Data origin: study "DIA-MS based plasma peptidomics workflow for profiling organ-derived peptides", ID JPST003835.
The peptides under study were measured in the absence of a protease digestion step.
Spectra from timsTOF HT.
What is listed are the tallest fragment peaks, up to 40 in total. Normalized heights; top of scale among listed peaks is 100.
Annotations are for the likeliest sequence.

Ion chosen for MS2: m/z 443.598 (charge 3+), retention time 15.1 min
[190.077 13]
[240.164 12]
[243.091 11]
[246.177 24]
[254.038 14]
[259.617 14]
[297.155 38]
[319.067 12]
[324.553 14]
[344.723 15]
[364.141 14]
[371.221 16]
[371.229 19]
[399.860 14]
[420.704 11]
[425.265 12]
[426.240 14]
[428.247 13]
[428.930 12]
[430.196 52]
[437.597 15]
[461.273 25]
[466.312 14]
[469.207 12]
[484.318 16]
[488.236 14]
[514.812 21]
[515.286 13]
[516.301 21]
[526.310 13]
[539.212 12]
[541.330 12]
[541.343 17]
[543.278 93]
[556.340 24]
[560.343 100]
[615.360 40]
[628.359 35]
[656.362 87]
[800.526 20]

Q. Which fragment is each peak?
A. 246.177 y2 +KV; 560.343 y5 +GKE; 514.812 y9^2; 430.196 b4; 543.278 b5 +L; 656.362 b6 +L; 515.286 a5; 437.597 precursor-18^3; 371.229 int(KEL); 484.318 int(KELL)

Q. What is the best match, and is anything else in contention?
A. GDKELLIGKEKV
Conf.: 0.99

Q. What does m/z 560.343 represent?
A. For m/z 560.343, the assignment is y5: the last 5 residues (GKEKV), charge 1+.

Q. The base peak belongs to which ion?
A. m/z 560.343 is identified as y5, representing the last 5 residues (GKEKV), charge 1+.